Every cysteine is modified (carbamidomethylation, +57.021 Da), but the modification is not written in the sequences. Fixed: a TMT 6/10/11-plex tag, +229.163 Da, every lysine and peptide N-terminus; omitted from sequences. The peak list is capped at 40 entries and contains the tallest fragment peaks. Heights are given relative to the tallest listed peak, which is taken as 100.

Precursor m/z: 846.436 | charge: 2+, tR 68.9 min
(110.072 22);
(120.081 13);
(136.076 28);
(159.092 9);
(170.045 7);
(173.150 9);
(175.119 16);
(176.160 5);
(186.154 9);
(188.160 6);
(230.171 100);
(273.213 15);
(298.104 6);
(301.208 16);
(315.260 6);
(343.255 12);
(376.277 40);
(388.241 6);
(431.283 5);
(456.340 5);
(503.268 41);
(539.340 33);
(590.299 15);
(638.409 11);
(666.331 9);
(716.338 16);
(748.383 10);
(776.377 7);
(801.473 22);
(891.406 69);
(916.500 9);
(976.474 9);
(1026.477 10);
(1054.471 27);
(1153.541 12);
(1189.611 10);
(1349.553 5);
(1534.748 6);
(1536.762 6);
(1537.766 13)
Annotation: 136.08 immonium Y | 159.09 immonium W | 230.17 cleaved tag | 273.21 a1 | 301.21 b1 | 376.28 y1 | 388.24 b2 | 503.27 b3 | 539.34 y2 | 590.30 b4 | 638.41 y3 | 748.38 a5 | 776.38 b5 | 801.47 y4 | 891.41 b6 | 916.50 y5 | 1026.48 a7 | 1054.47 b7 | 1153.54 b8 | 1189.61 y7
Match: ASDSWDYVYK
How sure: near certain
Mods: only the fixed ones
Matched intensity: 73%
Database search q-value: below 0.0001
Residues whose order the peaks leave open: none

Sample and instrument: Taxon: Drosophila melanogaster. Sample conditions: extract: iPOND streptavidin pull-down of EdU-labelled nascent chromatin; multiplexed conditions: EdU pulse and thymidine chase replicates. The digest was prepared with trypsin. How were the ions fragmented? By HCD.